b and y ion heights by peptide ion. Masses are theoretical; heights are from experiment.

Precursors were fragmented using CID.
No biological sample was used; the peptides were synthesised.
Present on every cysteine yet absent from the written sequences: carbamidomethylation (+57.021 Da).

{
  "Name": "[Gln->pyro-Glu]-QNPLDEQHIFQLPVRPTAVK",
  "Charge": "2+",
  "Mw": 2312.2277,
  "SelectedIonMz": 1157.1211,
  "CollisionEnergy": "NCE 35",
  "mz": [867.541, 1255.752, 882.002, 1058.490, 945.406, 1084.068, 1446.701, 980.625, 1333.617, 1044.584, 1034.534, 1368.836, 1108.684, 1205.559, 1505.895, 808.347, 817.480, 671.420, 551.246, 753.451, 515.319, 899.965, 939.515, 680.289, 1642.822, 1633.954, 1798.923, 436.219, 999.016, 1101.605, 628.380, 770.488, 1878.023, 948.492],
  "h": [100, 56, 55, 48, 42, 39, 38, 33, 27, 20, 19, 19, 16, 16, 16, 11, 11, 10, 8, 8, 7, 7, 6, 5, 5, 4, 4, 3, 3, 3, 2, 2, 2, 1],
  "label": ["y8", "y11", "y15 2+", "b9", "b8", "b19 2+", "b12", "y9", "b11", "y18 2+", "b18 2+", "y12", "y10", "b10", "y13", "b7", "y14 2+", "y6", "b5", "y13 2+", "y5", "b15 2+", "y16 2+", "b6", "b14", "y14", "b15", "b4", "b17 2+", "y19 2+", "y11 2+", "y7", "y16", "b16 2+"]
}

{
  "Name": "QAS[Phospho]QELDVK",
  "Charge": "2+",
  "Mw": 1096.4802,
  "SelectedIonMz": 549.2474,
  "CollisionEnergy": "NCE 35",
  "mz": [246.181, 361.208, 474.292, 737.287, 603.335, 852.313, 898.392, 485.218, 495.160, 449.700, 951.382, 200.103, 731.393, 367.101, 624.203, 969.429, 366.200, 302.171],
  "h": [100, 82, 58, 42, 40, 34, 16, 12, 11, 9, 9, 8, 8, 6, 6, 3, 2, 1],
  "label": ["y2", "y3", "y4", "b6", "y5", "b7", "y7", "y8 2+", "b4", "y7 2+", "b8", "b2", "y6", "b3", "b5", "y8", "y6 2+", "y5 2+"]
}

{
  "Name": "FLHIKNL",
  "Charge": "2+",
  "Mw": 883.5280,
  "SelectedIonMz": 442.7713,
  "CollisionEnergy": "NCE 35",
  "mz": [261.160, 624.383, 511.303, 377.224, 374.240, 398.219, 312.695, 639.398, 244.166, 246.145, 369.237, 132.102, 753.441, 320.202],
  "h": [100, 51, 29, 15, 14, 13, 11, 7, 6, 4, 3, 2, 2, 1],
  "label": ["b2", "y5", "b4", "b6 2+", "y3", "b3", "y5 2+", "b5", "y4 2+", "y2", "y6 2+", "y1", "b6", "b5 2+"]
}

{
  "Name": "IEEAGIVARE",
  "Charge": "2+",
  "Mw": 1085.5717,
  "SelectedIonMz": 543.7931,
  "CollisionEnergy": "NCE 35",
  "mz": [844.452, 474.267, 644.373, 470.267, 715.410, 243.134, 375.199, 613.319, 443.214, 712.388, 500.235, 372.177, 587.351, 304.162, 939.526, 783.425, 487.251, 973.495, 422.730, 358.208],
  "h": [100, 87, 76, 64, 54, 47, 43, 42, 30, 24, 20, 19, 19, 18, 17, 11, 10, 8, 6, 3],
  "label": ["y8", "y4", "y6", "b9 2+", "y7", "b2", "y3", "b6", "b4", "b7", "b5", "b3", "y5", "y2", "b9", "b8", "y9 2+", "y9", "y8 2+", "y7 2+"]
}

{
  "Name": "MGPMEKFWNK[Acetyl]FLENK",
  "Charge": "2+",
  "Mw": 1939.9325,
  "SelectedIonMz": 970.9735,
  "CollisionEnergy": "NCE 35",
  "mz": [1267.647, 876.943, 1120.579, 934.499, 1121.491, 1395.742, 821.368, 1291.596, 1007.448, 1551.749, 1680.791, 1438.665, 650.351, 674.300, 905.453, 820.456, 897.921, 546.205, 503.282, 1524.785, 840.899, 390.198, 776.378, 467.753, 504.228, 719.836, 646.302, 762.896, 286.122, 698.375, 828.416, 634.327, 1794.834, 417.162, 1655.825, 1809.899],
  "h": [100, 96, 71, 53, 43, 43, 42, 42, 39, 39, 38, 34, 30, 28, 28, 25, 22, 18, 15, 14, 11, 10, 10, 7, 7, 6, 5, 5, 4, 4, 4, 3, 3, 2, 2, 1],
  "label": ["y9", "y13 2+", "y8", "y7", "b9", "y10", "b7", "b10", "b8", "b12", "b13", "b11", "y5", "b6", "y14 2+", "y6", "b14 2+", "b5", "y4", "y11", "b13 2+", "y3", "b12 2+", "y7 2+", "b8 2+", "b11 2+", "b10 2+", "y11 2+", "b3", "y10 2+", "y12 2+", "y9 2+", "b14", "b4", "y12", "y14"]
}

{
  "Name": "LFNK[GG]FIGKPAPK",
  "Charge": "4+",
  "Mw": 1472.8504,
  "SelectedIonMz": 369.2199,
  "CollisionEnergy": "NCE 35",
  "mz": [454.263, 355.732, 405.240, 299.190, 429.266, 354.875, 261.160, 309.174, 412.255, 382.708, 286.513, 550.335, 597.372, 439.250, 467.761, 206.631, 237.490, 244.166, 617.341, 764.409, 375.203, 531.808, 270.679, 315.203, 607.356],
  "h": [100, 79, 76, 40, 38, 31, 16, 14, 13, 9, 8, 6, 5, 4, 4, 3, 3, 3, 3, 3, 2, 2, 1, 1, 1],
  "label": ["y11 3+", "y7 2+", "y10 3+", "y6 2+", "y8 2+", "b8 3+", "b2", "b4 2+", "y4", "b5 2+", "y8 3+", "y9 2+", "y6", "b6 2+", "b7 2+", "y4 2+", "y7 3+", "y2", "b4", "b5", "b3", "b8 2+", "y5 2+", "y3", "y10 2+"]
}